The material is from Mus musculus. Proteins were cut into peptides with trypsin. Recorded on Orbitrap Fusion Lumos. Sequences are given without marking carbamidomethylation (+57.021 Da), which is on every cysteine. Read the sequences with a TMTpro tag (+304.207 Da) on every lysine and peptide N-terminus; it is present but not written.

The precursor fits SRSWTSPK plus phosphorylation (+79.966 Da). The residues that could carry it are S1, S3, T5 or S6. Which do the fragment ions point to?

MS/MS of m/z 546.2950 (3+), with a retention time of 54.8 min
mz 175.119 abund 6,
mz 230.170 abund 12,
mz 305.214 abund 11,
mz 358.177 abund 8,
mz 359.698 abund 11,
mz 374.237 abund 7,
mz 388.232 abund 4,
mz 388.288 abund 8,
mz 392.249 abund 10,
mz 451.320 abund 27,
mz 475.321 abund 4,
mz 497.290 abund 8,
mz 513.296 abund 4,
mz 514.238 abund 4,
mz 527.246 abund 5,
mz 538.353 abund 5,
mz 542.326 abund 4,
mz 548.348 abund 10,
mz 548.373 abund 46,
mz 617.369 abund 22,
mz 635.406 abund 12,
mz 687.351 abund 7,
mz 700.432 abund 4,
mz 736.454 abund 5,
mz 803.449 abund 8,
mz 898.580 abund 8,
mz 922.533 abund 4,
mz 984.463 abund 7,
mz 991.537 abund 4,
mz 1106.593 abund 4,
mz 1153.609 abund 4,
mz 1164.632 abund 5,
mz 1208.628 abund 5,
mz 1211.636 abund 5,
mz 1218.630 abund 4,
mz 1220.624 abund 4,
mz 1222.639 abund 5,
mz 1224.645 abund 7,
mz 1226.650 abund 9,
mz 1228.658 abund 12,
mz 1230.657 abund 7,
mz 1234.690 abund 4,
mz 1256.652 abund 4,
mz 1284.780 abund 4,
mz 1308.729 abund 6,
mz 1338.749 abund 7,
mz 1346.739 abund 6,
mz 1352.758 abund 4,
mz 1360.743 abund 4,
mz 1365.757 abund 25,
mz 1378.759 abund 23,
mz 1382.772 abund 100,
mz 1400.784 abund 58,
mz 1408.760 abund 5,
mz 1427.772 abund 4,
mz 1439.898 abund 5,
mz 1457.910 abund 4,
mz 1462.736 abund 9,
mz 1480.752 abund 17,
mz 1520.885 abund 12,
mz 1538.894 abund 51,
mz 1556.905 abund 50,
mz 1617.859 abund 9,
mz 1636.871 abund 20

Fits S3, not S1: b1 at 392.249 and b2 at 548.348. What is seen for b3++ at 358.177, y4 at 736.454 and y5 at 922.533 fits S3 and does not fit T5. For b3++ at 358.177, y3 at 635.406 and y4 at 736.454, S3 gives a match and placement on S6 gives none. The modification is located at S3, i.e. SRS(+79.97)WTSPK.

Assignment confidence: firm, 99%
Peak assignments: {"305.214": "cleaved tag", "358.177": "b3++", "392.249": "b1", "451.320": "y1", "548.348": "b2", "548.373": "y2", "617.369": "b3-H3PO4", "635.406": "y3", "687.351": "a3", "736.454": "y4", "803.449": "b4-H3PO4", "922.533": "y5", "984.463": "b5-H2O", "991.537": "b6-H3PO4", "1636.871": "precursor"}